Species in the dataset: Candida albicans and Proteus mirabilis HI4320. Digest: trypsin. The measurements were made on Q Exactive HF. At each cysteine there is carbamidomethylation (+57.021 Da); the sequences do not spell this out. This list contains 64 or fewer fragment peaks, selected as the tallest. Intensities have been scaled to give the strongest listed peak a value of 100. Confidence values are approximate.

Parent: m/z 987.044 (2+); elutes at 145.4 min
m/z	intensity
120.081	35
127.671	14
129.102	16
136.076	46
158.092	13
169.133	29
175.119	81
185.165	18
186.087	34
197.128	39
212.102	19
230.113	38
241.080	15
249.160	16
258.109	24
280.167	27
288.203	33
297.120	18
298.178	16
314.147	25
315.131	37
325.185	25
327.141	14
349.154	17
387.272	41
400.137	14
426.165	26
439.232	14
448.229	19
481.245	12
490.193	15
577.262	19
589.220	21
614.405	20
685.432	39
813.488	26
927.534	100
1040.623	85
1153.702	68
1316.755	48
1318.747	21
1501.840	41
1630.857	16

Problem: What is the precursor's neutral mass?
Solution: 1972.073 Da, obtained as 2 × (m/z − 1.00728).

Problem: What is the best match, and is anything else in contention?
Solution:
* LTQEGQYLLNQAQVVLR [99%]

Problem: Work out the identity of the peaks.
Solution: y8 927.534, y9 1040.623, y1 175.119, y10 1153.702, y11 1316.755, imm(Y) 136.076, y3 387.272, y13 1501.840, b2-18 197.128, y6 685.432, int TQ 230.113, int QEG 315.131, int GQ 186.087, y2 288.203, y7 813.488, b3-18 325.185, int NQA 314.147, int QE 258.109, y5 614.405, int TQ-18 212.102, int QEG-18 297.120, y1-17 158.092

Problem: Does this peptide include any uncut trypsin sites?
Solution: No.

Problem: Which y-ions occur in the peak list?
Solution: y1, y2, y3, y5, y6, y7, y8, y9, y10, y11 and y13.

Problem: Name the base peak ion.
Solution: m/z 927.534, ion y8, the last 8 residues (NQAQVVLR), charge 1+.

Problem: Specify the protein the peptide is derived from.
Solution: LysR-family transcriptional regulator (PMI3117, B4F0T0, Proteus mirabilis), residues 57 to 73.